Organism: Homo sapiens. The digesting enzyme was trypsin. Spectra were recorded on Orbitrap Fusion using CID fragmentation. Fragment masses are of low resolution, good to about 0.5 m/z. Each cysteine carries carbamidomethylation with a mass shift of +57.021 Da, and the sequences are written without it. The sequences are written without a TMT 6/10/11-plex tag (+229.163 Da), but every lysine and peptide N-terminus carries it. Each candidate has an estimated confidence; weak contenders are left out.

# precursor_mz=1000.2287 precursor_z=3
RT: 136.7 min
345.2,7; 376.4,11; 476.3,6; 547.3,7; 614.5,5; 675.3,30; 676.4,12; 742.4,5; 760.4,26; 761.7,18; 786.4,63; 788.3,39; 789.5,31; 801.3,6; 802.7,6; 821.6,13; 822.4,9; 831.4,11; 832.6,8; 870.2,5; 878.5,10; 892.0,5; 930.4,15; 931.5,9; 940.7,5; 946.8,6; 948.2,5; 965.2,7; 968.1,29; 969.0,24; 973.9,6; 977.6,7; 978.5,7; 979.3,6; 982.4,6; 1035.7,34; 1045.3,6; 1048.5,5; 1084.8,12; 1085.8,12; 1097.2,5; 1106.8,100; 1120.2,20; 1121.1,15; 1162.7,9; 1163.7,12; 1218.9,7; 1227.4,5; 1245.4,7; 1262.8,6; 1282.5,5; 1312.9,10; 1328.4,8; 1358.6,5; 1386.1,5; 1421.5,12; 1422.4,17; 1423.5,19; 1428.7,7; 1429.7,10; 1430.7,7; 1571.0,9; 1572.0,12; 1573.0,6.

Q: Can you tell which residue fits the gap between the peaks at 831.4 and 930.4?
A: The separation is 99.0, consistent with valine (V) at residue mass 99.1.

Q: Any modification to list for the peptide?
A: Negative.

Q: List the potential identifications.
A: DMAQLPETEIAPAKDVAPSTVK, 99%

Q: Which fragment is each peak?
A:
345.2 → b1+
376.4 → y1+
476.3 → b2+
547.3 → b3+
675.3 → b4+
676.4 → b4+ isotope
742.4 → y5-H2O+
760.4 → y5+
786.4 → y11++
788.3 → b5+
821.6 → y12++
831.4 → y6+
878.5 → y13++
930.4 → y7+
931.5 → y7+ isotope
977.6 → b14++
1084.8 → b16++
1120.2 → b17++
1162.7 → y18++
1428.7 → b11+
1571.0 → y11+